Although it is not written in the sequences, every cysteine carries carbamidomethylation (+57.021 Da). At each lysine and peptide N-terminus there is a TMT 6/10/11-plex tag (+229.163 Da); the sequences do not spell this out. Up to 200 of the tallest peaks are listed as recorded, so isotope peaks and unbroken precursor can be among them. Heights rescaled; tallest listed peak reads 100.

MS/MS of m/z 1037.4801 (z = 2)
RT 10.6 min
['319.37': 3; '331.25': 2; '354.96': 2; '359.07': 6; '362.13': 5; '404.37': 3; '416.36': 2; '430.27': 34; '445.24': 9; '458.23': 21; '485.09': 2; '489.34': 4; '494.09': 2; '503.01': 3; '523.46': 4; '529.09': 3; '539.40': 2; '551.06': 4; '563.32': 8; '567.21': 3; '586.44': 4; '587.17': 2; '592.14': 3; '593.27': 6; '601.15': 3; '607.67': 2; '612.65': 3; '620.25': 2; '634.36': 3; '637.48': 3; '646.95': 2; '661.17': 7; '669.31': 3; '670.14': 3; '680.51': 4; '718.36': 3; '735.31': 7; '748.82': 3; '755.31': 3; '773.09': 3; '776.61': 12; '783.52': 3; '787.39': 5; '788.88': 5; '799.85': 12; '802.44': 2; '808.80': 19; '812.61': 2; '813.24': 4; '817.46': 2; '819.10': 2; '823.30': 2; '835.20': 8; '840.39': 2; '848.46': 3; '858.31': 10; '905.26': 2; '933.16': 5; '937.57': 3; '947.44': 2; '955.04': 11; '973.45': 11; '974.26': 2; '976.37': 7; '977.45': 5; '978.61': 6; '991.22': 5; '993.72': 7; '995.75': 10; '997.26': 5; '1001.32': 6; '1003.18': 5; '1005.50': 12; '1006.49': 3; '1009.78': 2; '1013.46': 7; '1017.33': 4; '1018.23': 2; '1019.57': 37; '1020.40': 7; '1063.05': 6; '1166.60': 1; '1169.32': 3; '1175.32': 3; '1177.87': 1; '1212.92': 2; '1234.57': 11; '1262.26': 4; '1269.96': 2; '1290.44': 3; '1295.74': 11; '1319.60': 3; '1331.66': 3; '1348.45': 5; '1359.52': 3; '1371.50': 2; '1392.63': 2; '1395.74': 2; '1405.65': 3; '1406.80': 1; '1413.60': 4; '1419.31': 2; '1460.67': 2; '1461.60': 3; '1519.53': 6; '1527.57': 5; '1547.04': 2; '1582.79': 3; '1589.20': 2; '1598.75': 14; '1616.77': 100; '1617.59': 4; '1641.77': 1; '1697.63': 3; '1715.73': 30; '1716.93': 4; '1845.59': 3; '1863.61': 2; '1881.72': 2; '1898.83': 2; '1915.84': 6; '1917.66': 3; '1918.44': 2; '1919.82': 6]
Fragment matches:
661.17  y9
976.37  y14
1234.57  y18
1348.45  y20 +GG
1405.65  y21 +G
1519.53  y23 +GG
1616.77  y24 +P
808.80  y24^2
1715.73  y25 +V
858.31  y25^2
359.07  b1 +Q(deam)
458.23  b2 +V
669.31  b5 +PGG
783.52  b7 +GG
1413.60  b17
1527.57  b19 +GG
1641.77  b21 +GG
787.39  y11-18
1598.75  y24-18
799.85  y24-18^2
1697.63  y25-18
937.57  b10-17
1881.72  b25-18
430.27  a2
755.31  a7
1013.46  a11
977.45  y14+i
1406.80  y21+i
1617.59  y24+i
Sequences that fit:
* Q(deam)VPGGGGGGGSGGGGGSGGGGSGGGR, 99%
Molecular formula: C76[13C]4H129N30[15N]O34
Precursor mass error: +1.6 ppm
Share of listed intensity explained: 46%
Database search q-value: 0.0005
Precursor neutral mass: 2072.946 Da
Stretches of unproven order: G9-G12, G13-S17, S22-R26

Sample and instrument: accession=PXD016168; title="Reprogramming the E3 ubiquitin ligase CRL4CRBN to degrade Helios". The sample derives from Homo sapiens. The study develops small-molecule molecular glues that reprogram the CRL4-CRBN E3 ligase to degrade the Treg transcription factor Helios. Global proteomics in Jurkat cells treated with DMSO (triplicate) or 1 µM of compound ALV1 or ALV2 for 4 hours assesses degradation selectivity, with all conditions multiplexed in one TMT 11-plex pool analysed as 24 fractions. Digestion: trypsin. Mass spectrometer: Orbitrap Fusion Lumos. Fragmentation method: CID. MS2 resolution: low (0.5 m/z tolerance).